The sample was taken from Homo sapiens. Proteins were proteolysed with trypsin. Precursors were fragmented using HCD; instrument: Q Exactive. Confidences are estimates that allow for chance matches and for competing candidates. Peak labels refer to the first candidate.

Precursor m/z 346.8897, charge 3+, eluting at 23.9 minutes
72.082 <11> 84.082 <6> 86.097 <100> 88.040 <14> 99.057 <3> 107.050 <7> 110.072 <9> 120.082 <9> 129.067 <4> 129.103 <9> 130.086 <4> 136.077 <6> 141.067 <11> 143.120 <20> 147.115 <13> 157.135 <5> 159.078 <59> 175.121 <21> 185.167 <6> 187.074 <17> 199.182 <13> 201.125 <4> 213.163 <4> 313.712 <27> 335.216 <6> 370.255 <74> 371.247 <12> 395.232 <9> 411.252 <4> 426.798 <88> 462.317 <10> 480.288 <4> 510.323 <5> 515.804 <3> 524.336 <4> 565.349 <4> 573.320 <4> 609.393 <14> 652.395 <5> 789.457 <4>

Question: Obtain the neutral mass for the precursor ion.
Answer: It comes to 1037.647 Da, via (m/z − 1.00728) × 3.

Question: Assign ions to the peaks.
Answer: 72.082 imm. V, 86.097 imm. L/I, 88.040 a1+, 159.078 a2+, 175.121 y1+, 185.167 internal IV-CO, 187.074 b2+, 213.163 internal IV, 313.712 y5++, 370.255 y6++, 371.247 y3+, 395.232 b4-H2O+, 426.798 y7++, 462.317 y8++, 510.323 y4-NH3+, 609.393 y5-NH3+

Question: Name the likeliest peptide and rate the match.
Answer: DALIVRPVR
Certainty: 99%
Alternatives: none in contention